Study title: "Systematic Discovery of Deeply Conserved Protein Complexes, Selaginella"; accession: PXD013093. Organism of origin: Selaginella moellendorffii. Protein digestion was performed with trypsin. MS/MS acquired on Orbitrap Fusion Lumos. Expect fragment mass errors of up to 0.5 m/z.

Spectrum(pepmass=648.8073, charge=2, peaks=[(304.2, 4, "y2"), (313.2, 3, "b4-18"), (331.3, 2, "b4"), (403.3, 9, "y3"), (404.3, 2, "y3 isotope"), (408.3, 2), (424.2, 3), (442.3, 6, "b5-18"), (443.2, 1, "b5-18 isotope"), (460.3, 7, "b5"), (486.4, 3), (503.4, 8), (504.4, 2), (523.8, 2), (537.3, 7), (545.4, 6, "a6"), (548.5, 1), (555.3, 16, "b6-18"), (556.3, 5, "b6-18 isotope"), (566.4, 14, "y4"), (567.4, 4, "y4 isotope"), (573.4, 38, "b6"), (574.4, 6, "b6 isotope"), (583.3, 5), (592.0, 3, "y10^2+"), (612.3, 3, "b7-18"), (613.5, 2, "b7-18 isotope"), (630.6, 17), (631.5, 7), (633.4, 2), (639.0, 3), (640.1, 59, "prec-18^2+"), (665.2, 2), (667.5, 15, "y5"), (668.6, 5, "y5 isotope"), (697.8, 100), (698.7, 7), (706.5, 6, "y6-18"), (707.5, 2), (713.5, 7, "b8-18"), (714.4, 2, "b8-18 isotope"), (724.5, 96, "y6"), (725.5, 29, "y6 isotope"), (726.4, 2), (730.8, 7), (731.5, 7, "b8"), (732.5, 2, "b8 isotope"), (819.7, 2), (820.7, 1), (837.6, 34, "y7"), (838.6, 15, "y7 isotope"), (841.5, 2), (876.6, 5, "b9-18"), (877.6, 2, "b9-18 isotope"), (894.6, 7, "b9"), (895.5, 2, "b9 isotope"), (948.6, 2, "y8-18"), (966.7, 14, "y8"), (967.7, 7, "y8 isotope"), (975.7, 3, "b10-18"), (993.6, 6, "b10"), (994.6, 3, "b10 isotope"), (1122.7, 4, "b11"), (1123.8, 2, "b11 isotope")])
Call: GGSEEIGTYVER, 99%
Modified residues: none
Theoretical neutral mass: 1295.5994 Da
Error: +0.5 ppm
Bonds covered: 9 of 11